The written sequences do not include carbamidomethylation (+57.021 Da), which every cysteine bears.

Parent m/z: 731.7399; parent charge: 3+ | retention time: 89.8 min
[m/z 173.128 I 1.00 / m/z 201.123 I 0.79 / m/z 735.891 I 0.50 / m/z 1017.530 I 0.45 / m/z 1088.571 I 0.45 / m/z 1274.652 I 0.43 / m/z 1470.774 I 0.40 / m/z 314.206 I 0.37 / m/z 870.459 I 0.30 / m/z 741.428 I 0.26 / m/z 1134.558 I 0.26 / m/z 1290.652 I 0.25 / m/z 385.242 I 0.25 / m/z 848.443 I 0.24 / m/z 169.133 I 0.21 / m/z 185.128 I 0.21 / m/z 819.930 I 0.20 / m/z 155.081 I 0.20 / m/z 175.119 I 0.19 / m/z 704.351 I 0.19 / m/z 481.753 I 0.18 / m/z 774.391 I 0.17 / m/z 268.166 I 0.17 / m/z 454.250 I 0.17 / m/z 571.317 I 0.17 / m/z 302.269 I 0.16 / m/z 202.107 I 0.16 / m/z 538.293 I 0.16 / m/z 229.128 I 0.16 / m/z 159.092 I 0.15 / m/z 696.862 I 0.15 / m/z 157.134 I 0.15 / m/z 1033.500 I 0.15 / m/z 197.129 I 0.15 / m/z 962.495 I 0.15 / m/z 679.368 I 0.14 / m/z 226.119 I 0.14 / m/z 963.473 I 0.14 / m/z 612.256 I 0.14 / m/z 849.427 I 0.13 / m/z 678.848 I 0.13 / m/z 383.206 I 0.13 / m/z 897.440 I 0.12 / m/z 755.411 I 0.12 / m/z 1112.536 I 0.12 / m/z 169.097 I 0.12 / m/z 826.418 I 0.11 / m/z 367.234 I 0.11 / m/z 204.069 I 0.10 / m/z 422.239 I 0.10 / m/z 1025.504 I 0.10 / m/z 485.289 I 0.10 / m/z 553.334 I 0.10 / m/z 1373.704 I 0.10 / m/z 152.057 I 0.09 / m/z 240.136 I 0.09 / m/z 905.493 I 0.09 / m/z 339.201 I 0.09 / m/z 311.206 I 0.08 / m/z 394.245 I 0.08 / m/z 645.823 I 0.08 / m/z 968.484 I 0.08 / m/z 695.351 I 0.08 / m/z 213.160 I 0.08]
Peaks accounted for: 173.128: a2, 201.123: b2, 735.891: y13(2+), 1017.530: y9, 1088.571: y10, 1274.652: y11, 1470.774: y13, 314.206: b3, 870.459: y8, 741.428: y7, 385.242: b4, 848.443: y16(2+), 169.133: int. PV-28, 185.128: int. LA, 819.930: y15(2+), 155.081: int. GP, 268.166: int. LGP, 571.317: y5, 159.092: immonium W, 157.134: int. LA-28, 197.129: int. PV, 226.119: int. GPA, 678.848: y12-17(2+), 383.206: int. PVW, 169.097: int. PA, 367.234: b4-18, 1373.704: y12, 339.201: int. ALGP, 213.160: int. VL
Putative peptide: TVLALGPAPVWAFEGISSHLK
Reliability: very high
Other candidates: none in contention
Modified residues: none
Formula: C104H161N25O27
Monoisotopic mass: 2192.1994 Da
Share of listed intensity explained: 63%
Cleavages seen: 13 of 20
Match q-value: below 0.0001
Measured neutral mass: 2192.198 Da

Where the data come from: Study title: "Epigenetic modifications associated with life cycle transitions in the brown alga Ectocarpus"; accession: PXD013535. In terms of species, the sample is from Ectocarpus siliculosus. Sample details: strain: Ec32; material: histones from isolated nuclei; extract: acid-extracted histones, SDS-PAGE gel band, protease digest. Proteins were proteolysed with trypsin. These are HCD spectra acquired on Q Exactive HF-X.